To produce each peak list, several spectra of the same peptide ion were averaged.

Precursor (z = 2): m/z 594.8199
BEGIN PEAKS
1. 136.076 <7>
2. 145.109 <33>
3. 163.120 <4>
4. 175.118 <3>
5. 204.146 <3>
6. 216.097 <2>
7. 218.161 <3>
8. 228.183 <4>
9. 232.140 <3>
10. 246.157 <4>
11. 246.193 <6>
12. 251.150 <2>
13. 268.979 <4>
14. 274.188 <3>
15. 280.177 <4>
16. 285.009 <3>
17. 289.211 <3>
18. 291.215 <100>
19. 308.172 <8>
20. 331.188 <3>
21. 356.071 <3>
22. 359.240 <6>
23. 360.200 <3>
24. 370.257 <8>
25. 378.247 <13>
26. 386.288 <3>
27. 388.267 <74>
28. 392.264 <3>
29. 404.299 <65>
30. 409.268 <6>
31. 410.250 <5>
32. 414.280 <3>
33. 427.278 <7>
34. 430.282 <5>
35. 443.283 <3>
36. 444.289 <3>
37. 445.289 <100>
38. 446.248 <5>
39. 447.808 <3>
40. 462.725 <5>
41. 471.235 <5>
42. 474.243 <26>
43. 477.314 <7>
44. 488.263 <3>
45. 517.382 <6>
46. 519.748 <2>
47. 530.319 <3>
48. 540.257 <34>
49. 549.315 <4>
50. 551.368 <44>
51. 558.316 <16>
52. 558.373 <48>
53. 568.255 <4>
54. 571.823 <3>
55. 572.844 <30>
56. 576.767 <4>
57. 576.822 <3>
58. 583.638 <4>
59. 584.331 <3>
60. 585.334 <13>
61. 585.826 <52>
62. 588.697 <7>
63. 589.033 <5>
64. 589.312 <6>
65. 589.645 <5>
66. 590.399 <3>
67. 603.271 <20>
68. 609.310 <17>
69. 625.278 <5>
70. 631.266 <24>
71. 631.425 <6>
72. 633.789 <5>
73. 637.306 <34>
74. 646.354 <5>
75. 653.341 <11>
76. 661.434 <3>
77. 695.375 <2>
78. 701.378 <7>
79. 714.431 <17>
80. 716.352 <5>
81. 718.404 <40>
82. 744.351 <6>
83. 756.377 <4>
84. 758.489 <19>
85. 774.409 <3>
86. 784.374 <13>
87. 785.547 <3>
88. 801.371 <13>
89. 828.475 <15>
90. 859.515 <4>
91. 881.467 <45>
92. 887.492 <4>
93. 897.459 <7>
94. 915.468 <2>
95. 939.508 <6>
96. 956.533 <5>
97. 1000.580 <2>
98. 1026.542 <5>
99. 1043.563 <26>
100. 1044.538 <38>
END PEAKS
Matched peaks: {"imm(Y)": 136.076, "tag ion": 145.109, "y(1)-NH3": 274.188, "a(1)": 280.177, "y(1)": 291.215, "b(1)": 308.172, "y(2)-H2O": 370.257, "y(2)": 388.267, "y(3)-H2O": 427.278, "y(3)": 445.289, "b(2)": 471.235, "y(4)": 558.373, "a(3)": 603.271, "b(3)": 631.266, "y(5)-NH3": 701.378, "a(4)": 716.352, "y(5)": 718.404, "b(4)": 744.351, "b(5)": 801.371, "y(6)": 881.467}
Call: [iTRAQ4plex]-YYC[Carbamidomethyl]LGPK[iTRAQ4plex] [firm]
Explained intensity: 43%
Bond coverage: 6 of 6
Order not fixed by the main ion series: none

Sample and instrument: Organism: Plasmodium falciparum. These are HCD spectra.